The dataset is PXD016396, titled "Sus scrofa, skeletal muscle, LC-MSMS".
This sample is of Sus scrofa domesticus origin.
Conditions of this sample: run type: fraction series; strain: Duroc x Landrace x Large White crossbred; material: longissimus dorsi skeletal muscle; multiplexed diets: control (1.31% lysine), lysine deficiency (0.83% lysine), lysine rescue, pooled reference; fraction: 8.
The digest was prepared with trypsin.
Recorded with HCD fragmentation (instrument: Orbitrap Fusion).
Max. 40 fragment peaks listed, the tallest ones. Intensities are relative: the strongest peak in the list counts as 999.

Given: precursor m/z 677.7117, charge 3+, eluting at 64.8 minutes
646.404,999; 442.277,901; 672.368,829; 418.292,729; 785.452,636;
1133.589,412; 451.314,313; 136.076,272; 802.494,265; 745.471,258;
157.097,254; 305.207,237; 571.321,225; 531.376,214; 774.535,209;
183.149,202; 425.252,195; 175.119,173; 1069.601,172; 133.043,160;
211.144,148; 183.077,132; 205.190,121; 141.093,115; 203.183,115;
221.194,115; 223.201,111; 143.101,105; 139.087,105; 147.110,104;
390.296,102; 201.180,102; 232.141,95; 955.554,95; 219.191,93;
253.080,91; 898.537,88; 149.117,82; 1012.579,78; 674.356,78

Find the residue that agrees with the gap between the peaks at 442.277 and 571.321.
Gap 129.044: glutamate (E), residue mass 129.043.

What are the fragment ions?
y1 +R: 175.119
y2 +G: 232.141
y4 +PL: 442.277
y5 +E: 571.321
y6 +T: 672.368
y7 +L: 785.452
y8 +L: 898.537
y9 +G: 955.554
y10 +G: 1012.579
y11 +G: 1069.601
b2 +(itraq8)-IL: 531.376
b3 +D: 646.404
b4 +V: 745.471
b5 +G: 802.494
b9: 1133.589
y4-NH3: 425.252
int. VG: 157.097
int. PL-CO: 183.149
int. PL: 211.144
imm(C(cam)): 133.043

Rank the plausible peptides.
#1 (itraq8)-ILDVGC(cam)GGGLLTEPLGR: 0.99

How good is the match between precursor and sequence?
Against the calculated m/z of 677.7118, the error is -0.2 ppm.

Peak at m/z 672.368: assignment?
mz=672.368; ion=y6; description=the last 6 residues (TEPLGR), charge 1+

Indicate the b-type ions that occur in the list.
b2, b3, b4, b5 and b9.